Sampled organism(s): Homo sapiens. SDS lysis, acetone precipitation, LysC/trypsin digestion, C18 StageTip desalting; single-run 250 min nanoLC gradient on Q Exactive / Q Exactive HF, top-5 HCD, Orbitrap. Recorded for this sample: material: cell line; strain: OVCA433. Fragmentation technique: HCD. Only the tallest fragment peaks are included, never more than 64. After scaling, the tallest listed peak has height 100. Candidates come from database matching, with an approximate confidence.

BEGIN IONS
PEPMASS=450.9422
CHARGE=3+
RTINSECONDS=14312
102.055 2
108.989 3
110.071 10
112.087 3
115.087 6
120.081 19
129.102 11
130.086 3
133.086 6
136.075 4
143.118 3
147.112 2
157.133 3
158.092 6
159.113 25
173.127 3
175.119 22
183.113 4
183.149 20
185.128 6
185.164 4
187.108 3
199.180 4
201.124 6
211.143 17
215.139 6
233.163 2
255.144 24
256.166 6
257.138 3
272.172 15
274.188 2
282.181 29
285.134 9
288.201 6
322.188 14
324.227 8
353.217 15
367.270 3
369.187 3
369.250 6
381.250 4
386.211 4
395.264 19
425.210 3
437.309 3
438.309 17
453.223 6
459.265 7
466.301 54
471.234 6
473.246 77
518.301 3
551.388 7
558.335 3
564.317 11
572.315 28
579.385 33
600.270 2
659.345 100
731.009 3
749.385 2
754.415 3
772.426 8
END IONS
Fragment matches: 112.087 immonium R-NH3 | 157.133 internal LA-CO | 158.092 y1-NH3 | 159.113 internal SV-CO | 173.127 internal IS-CO | 175.119 y1 | 183.113 internal IS-H2O | 183.149 a2 | 185.128 internal LA | 187.108 internal SV | 201.124 internal IS | 211.143 b2 | 255.144 y2-NH3 | 256.166 internal ALA | 272.172 y2 | 282.181 b3 | 367.270 a4 | 369.187 y3-NH3 | 369.250 internal LALA | 386.211 y3 | 395.264 b4 | 438.309 a5 | 466.301 b5 | 473.246 y4 | 551.388 a6 | 572.315 y5 | 579.385 b6 | 659.345 y6 | 754.415 y7-H2O | 772.426 y7
Best match: PLALALISVSNPR
Match confidence: very high
Formula: C61H107N17O17; Mass error: +1.2 ppm; Cleavages seen: 11 of 12; Source protein: 26S proteasome non-ATPase regulatory subunit 2 (PSMD2, Q13200); Residues: 691-703; Species: Homo sapiens; Observed mass: 1349.805 Da; Stretches of unproven order: P1-L2